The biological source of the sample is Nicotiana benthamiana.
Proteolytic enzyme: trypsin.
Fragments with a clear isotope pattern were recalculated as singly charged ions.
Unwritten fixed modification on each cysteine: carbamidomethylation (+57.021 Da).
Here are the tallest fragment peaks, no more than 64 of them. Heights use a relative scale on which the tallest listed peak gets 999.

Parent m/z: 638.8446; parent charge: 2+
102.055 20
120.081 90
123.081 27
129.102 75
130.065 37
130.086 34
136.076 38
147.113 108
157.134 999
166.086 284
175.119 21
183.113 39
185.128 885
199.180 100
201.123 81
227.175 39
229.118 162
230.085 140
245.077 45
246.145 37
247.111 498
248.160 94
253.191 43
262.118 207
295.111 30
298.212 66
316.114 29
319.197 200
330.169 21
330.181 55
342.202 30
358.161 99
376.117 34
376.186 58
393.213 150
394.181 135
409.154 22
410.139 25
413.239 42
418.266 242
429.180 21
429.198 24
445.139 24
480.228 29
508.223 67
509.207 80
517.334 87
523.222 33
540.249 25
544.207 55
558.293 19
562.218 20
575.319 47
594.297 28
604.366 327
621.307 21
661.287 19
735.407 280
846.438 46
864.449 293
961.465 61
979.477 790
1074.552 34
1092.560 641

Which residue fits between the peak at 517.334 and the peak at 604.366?
The spacing of 87.032 matches serine (S), whose residue mass is 87.032.

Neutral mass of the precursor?
1275.675 Da, calculated as (m/z − 1.00728) × 2.

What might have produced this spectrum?
ALLDEMSVVATK - 0.99

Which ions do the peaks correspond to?
102.055 is imm. E | 129.102 is y1-H2O | 130.086 is y1-NH3 | 147.113 is y1 | 157.134 is a2 | 185.128 is b2 | 199.180 is LL-CO internal | 201.123 is LD-CO internal | 227.175 is LL internal | 229.118 is LD internal | 245.077 is DE internal | 248.160 is y2 | 298.212 is b3 | 319.197 is y3 | 342.202 is LLD internal | 358.161 is LDE internal | 376.117 is DEM internal | 413.239 is b4 | 418.266 is y4 | 517.334 is y5 | 604.366 is y6 | 735.407 is y7 | 846.438 is y8-H2O | 864.449 is y8 | 961.465 is y9-H2O | 979.477 is y9 | 1074.552 is y10-H2O | 1092.560 is y10

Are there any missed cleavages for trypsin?
Zero.

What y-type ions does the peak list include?
y1, y2, y3, y4, y5, y6, y7, y8, y9 and y10.